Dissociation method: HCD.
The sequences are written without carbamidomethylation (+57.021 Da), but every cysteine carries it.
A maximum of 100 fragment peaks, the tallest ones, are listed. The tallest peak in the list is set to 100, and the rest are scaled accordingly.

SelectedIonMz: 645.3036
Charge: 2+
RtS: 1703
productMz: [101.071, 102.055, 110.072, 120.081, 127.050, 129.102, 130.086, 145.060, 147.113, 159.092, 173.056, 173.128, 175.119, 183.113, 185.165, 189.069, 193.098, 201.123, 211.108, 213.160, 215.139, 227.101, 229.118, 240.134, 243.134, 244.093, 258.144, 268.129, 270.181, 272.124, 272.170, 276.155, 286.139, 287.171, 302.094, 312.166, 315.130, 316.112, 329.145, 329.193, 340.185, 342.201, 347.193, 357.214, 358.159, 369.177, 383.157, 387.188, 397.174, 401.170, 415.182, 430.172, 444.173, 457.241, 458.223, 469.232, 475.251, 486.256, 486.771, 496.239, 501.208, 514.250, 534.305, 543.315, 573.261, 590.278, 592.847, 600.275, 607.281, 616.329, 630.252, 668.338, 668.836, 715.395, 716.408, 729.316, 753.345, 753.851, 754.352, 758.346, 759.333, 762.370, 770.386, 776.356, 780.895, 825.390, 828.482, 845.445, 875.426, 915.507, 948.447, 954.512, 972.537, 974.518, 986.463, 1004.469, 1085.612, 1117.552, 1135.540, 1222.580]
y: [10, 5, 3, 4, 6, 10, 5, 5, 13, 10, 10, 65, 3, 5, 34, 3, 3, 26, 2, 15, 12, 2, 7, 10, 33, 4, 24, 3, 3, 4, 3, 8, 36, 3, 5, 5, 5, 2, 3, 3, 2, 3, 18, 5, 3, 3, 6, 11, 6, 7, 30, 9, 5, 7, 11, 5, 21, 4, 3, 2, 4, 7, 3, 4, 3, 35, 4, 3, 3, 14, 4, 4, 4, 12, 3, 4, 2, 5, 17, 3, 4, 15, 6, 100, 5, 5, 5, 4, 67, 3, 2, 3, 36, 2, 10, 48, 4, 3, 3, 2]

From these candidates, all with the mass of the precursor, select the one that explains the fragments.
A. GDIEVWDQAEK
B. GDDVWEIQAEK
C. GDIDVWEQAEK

GDIEVWDQAEK, candidate A.

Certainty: 0.99
What each peak is:
mz,ion
101.071,Imm-Q
102.055,Imm-E
129.102,y1-H2O+
130.086,y1-NH3+
145.060,a2+
147.113,y1+
159.092,Imm-W
173.056,b2+
201.123,int(DI-CO)
215.139,int(IE-CO)
229.118,int(DI)
243.134,int(IE)
244.093,int(DQ)
258.144,a3+
268.129,b3-H2O+
276.155,y2+
286.139,b3+
315.130,int(DQA)
329.145,int(QAE)
342.201,int(IEV)
347.193,y3+
358.159,int(DIE)
387.188,a4+
397.174,b4-H2O+
415.182,b4+
430.172,int(WDQ)
444.173,int(DQAE)
457.241,y4-H2O+
458.223,y4-NH3+
475.251,y4+
486.256,a5+
496.239,b5-H2O+
501.208,int(WDQA)
514.250,b5+
590.278,y5+
758.346,y6-H2O+
759.333,y6-NH3+
776.356,y6+
875.426,y7+
986.463,y8-H2O+
1004.469,y8+
1117.552,y9+